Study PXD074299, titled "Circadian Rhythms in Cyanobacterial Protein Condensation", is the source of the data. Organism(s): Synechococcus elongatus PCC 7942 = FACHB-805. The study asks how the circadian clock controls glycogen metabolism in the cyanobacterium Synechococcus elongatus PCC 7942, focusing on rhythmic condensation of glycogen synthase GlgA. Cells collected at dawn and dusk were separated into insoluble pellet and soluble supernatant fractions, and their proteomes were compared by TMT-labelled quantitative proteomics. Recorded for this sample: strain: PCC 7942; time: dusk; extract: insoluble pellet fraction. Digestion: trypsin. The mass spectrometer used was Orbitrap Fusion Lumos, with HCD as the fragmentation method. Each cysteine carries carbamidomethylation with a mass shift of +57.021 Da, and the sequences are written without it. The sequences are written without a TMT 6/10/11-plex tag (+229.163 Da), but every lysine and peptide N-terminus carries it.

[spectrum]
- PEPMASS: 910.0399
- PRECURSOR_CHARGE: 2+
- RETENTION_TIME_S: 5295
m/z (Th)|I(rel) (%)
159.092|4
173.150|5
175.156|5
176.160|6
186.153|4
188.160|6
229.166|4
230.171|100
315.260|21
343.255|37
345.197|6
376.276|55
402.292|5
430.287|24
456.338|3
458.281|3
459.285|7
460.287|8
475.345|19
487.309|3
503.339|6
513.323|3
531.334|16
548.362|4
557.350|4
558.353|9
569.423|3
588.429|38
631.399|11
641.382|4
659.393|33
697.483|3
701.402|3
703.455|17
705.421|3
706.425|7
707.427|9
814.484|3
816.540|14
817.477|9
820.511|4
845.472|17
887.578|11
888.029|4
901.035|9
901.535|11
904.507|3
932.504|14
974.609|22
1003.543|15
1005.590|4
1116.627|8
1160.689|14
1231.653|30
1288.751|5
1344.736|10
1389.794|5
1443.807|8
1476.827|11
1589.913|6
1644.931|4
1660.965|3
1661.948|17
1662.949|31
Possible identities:
1) LSTQWSALDLVK (prob. 99%)
Modified residues: only the fixed ones
Monoisotopic mass: 1818.0657 Da
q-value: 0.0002
Protein match: 1-deoxy-D-xylulose 5-phosphate reductoisomerase (dxr, Q31N26)
Position in protein: 290-301
Matched peaks:
* 230.17 = tag ion
* 376.28 = y1
* 588.43 = y3
* 343.26 = b1
* 659.39 = b4
* 1231.65 = b9
* 430.29 = b2
* 974.61 = y7
* 315.26 = a1
* 475.35 = y2
* 845.47 = b5
* 703.46 = y4
* 531.33 = b3
* 1003.54 = b7
* 932.50 = b6
* 1160.69 = y8
* 816.54 = y5
* 887.58 = y6
* 631.40 = a4
* 901.54 = p-NH3++
* 1476.83 = y11
* 1344.74 = b10
* 817.48 = a5
* 901.04 = p-H2O++
* 1116.63 = b8
* 1443.81 = b11
* 503.34 = a3
* 402.29 = a2
* 1288.75 = y9
* 1389.79 = y10
* 641.38 = b4-H2O
* 159.09 = immonium W
* 513.32 = b3-H2O
* 904.51 = a6